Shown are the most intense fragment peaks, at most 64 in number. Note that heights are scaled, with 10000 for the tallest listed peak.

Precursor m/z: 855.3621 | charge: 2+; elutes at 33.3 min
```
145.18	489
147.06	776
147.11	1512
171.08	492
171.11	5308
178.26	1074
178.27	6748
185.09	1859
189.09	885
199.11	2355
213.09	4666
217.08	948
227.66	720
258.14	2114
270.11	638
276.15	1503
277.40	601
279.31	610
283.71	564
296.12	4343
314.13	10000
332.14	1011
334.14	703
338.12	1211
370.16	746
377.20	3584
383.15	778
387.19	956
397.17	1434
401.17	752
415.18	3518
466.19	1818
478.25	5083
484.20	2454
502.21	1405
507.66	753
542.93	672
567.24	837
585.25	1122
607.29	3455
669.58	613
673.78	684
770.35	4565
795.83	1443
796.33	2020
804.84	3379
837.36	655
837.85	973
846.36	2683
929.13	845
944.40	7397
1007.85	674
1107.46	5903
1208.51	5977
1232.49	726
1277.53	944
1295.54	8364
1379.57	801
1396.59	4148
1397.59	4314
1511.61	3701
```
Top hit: TPDTSTYC(pam)YETTEK
Chance of being right: 75%
Precursor neutral mass: 1708.710 Da
Peak identities:
- y1+, 147.11
- int(TS-H2O), 171.08
- a2+, 171.11
- int(PD-CO), 185.09
- int(TS), 189.09
- b2+, 199.11
- int(PD), 213.09
- int(DT), 217.08
- y2-H2O+, 258.14
- y2+, 276.15
- b3-H2O+, 296.12
- b3+, 314.13
- int(ETT), 332.14
- int(YC(pam)), 338.12
- y3+, 377.20
- a4+, 387.19
- b4-H2O+, 397.17
- int(PDTS), 401.17
- b4+, 415.18
- y4+, 478.25
- b5-H2O+, 484.20
- b5+, 502.21
- b6-H2O+, 585.25
- y5+, 607.29
- y6+, 770.35
- y13-H2O++, 795.83
- y13-H2O++ 13C, 796.33
- y13++, 804.84
- precursor-H2O++, 846.36
- y7+, 944.40
- y8+, 1107.46
- y9+, 1208.51
- y10-H2O+, 1277.53
- y10+, 1295.54
- y11-NH3+, 1379.57
- y11+, 1396.59
- y11+ 13C, 1397.59
- y12+, 1511.61

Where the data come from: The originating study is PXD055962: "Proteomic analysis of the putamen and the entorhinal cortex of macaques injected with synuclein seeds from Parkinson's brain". Peptides were produced with trypsin as the protease. Spectra from Orbitrap Fusion Lumos, fragmentation method HCD.